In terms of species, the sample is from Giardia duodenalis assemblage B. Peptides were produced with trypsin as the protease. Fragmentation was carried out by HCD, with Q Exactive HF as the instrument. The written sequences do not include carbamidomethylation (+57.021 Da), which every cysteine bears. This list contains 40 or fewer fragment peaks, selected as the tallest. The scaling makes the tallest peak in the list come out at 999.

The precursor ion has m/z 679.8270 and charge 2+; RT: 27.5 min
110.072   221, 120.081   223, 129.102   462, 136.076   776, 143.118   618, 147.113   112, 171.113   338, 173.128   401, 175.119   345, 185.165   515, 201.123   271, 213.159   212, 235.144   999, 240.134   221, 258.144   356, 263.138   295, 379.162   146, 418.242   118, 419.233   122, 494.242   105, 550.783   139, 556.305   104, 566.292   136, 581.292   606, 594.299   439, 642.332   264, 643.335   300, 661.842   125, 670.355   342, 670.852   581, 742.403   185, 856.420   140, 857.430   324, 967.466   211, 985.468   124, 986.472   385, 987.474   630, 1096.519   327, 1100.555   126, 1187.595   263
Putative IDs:
* YVEGTLDPYSSK [probable]
Modifications: none | Molecular formula: C61H91N13O22 | Theoretical neutral mass: 1357.6402 Da | Precursor error: -0.5 ppm | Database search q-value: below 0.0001 | Measured neutral mass: 1357.639 Da | Residues whose order the peaks leave open: Y1-V2, G4-D7, P8-S11
Labelled peaks: 235.144 a2+, 136.076 Imm-Y, 581.292 y5+, 129.102 y1-H2O+, 1096.519 y10+, 263.138 b2+, 967.466 y9+, 147.113 y1+
Probably mixed in: GISIEDVSHTAAR [z=2] - 171.113 b2+, 175.119 y1+, 258.144 b3+, 418.242 y4+, 642.332 y6+, 856.420 y8+, 985.468 y9+